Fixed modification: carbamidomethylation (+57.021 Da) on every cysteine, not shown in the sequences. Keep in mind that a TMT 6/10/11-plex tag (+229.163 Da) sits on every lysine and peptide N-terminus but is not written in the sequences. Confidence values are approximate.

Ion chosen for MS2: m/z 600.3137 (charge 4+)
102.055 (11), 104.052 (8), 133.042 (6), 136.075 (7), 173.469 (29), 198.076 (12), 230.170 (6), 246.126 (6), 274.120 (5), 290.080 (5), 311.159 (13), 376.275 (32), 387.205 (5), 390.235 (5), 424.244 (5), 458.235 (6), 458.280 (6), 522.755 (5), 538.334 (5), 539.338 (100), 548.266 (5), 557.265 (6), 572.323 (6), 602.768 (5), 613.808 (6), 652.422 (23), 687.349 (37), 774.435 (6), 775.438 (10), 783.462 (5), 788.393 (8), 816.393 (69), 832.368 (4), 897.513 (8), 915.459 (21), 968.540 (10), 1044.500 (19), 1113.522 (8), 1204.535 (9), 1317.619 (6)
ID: IDNDEVECLLANMIYK, near certain
Chemical formula: C99[13C]8H174N22[15N]2O33S2
Theoretical neutral mass: 2397.2326 Da
Error: -2.9 ppm
Explained intensity: 75%
Bonds covered: 13 of 15
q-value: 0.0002
Protein match: Protein CSN12 homolog (CTHT_0056910, G0SCE3)
Taxon: Chaetomium thermophilum
Peak labels: y2 539.34; b5 816.39; b4 687.35; y1 376.28; y3 652.42; b6 915.46; b7 1044.50; imm. E 102.06; y6 968.54; b8 1204.54; a5 788.39; imm. M 104.05; imm. Y 136.08; b9 1317.62; imm. C(cam) 133.04; b3 572.32; b2 458.28; intact tag 230.17; int. CL-CO 246.13; int. CLL 387.21; int. CL 274.12; y4 783.46; int. EC 290.08

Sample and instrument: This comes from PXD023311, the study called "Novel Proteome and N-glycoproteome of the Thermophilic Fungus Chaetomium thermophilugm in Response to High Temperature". Biological source: Thermochaetoides thermophila. Conditions of this sample: strain: CGMCC 3.17990; material: mycelium; medium: CCM medium; time: 3 days growth; temperature: 30, 50 and 55 °C mixed in one TMT set; fraction: 3. Digestion enzyme: trypsin. Mass spectrometer Q Exactive Plus, fragmentation HCD.